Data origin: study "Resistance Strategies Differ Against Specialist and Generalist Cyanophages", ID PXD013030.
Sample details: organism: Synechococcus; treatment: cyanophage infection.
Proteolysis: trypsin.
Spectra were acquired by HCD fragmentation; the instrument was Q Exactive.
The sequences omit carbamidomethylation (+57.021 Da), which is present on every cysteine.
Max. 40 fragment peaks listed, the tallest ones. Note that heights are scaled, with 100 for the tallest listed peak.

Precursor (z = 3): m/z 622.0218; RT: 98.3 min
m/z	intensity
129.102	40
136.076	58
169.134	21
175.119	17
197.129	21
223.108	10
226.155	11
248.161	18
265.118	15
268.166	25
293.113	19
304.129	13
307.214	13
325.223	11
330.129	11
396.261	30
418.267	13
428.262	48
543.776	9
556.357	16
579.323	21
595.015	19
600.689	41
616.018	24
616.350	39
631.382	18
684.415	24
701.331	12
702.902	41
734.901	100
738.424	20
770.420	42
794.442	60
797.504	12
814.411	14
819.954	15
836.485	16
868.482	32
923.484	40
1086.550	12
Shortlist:
- KPVAPGELM(+15.99)QLQKPVGR (0.90)
- KPVAP(+15.99)GELMQLQKPVGR (0.10)
Modifications: oxidation on M9
Calculated monoisotopic mass: 1863.0400 Da
Precursor mass error: +1.9 ppm
Explained intensity: 63%
Observed mass: 1863.044 Da
Order taken from the database: P5-Q10, P14-G16
Annotated peaks (best match): 175.12 (y1+) | 428.26 (y4+) | 556.36 (y5+) | 684.42 (y6+) | 797.50 (y7+) | 734.90 (y13++) | 770.42 (y14++) | 819.95 (y15++) | 868.48 (y16++) | 579.32 (y16+++) | 226.16 (b2+) | 325.22 (b3+) | 396.26 (b4+) | 702.90 (y13-CH4SO++) | 738.42 (y14-CH4SO++) | 836.49 (y16-CH4SO++) | 307.21 (b3-H2O+) | 600.69 (parent-CH4SO+++) | 616.02 (parent-H2O+++) | 616.35 (parent-NH3+++) | 169.13 (int PV-CO) | 197.13 (int PV) | 268.17 (int PVA)